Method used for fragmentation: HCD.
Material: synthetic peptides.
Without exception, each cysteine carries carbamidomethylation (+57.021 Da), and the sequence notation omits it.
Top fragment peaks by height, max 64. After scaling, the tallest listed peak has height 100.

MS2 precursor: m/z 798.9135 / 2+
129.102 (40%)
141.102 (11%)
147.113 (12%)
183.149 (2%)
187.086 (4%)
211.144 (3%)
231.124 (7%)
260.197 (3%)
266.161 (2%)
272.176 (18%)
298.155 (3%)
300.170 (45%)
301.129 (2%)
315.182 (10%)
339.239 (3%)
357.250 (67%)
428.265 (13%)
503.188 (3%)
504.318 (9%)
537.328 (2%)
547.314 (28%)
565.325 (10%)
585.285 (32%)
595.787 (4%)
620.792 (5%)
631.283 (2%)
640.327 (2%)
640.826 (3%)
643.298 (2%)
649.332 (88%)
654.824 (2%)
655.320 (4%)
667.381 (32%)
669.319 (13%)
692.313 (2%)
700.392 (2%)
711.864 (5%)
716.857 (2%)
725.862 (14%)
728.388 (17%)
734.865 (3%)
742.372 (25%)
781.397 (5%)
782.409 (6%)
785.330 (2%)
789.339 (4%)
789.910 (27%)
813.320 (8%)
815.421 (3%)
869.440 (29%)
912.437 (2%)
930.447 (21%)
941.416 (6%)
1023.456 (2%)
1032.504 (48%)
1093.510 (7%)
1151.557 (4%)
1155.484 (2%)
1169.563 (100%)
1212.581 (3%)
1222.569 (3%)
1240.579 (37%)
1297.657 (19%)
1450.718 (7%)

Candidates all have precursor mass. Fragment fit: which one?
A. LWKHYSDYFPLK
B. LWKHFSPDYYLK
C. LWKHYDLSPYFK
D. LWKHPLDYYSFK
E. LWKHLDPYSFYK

The answer is LWKHYSDYFPLK, option A. For the b and y ions, the match counts are 25 for A, 14 for B, 14 for C, 12 for D and 12 for E.

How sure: 99%
What each peak is:
1169.56	y9+
649.33	y10++
357.25	y3+
1032.50	y8+
300.17	b2+
129.10	y1-H2O+
1240.58	b9+
667.38	y5+
585.29	y9++
869.44	y7+
547.31	b4-H2O+
789.91	precursor-H2O++
742.37	y11++
930.45	b7+
1297.66	y10+
272.18	a2+
728.39	b5+
725.86	b11++
428.27	b3+
669.32	b10++
147.11	y1+
565.33	b4+
315.18	int. WK
504.32	y4+
1450.72	b11+
1093.51	b8+
782.41	y6+
620.79	b9++
1151.56	y9-H2O+
211.14	int. PL
339.24	y3-H2O+
815.42	b6+
1222.57	b9-H2O+
503.19	int. HYSD
640.83	y10-NH3++
260.20	y2+
1212.58	a9+
183.15	int. PL-CO
700.39	a5+
266.16	int. KH
640.33	y10-H2O++
301.13	int. HY
537.33	a4+
716.86	b11-H2O++
912.44	b7-H2O+